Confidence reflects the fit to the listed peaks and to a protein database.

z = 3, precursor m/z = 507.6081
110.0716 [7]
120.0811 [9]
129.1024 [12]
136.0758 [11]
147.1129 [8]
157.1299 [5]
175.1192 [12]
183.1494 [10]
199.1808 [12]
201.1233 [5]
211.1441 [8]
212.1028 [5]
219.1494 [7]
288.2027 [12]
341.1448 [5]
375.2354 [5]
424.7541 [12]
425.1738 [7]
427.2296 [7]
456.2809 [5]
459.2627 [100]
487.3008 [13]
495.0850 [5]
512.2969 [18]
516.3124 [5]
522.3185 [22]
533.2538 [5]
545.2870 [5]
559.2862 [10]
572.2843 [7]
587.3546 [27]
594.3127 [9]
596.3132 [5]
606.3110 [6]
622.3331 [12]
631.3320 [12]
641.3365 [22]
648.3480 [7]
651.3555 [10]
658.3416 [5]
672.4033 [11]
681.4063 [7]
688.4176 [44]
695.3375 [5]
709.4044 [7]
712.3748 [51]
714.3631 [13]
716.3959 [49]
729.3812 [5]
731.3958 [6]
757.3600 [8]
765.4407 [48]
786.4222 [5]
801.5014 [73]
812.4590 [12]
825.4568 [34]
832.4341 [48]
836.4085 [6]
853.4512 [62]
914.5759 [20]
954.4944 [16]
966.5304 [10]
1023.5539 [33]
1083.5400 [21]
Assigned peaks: 110.07 [Imm-H]; 175.12 [y(1)+]; 199.18 [a(2)+]; 288.20 [y(2)+]; 341.14 [internal-PNE]; 375.24 [y(3)+]; 512.30 [y(4)+]; 641.34 [y(5)+]; 712.37 [y(6)+]; 825.46 [y(7)+]; 954.49 [y(8)+]; 1083.54 [y(9)+]
Sequence: LIPNEEIAEHSLR
How sure: 99%
Modifications: none
Calculated monoisotopic mass: 1519.7995 Da
Precursor mass error: +2.0 ppm
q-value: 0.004
From protein: GST N-terminal domain-containing protein (PPAR00522_LOCUS17437, A0A7S0VEM9)
Position in protein: 127-139
Order taken from the database: L1-N4

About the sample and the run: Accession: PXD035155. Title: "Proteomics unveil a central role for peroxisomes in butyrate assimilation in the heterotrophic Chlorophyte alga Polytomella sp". This one is from Polytomella sp. SAG 198.80. Cleaved with trypsin. Instrument = Q Exactive HF.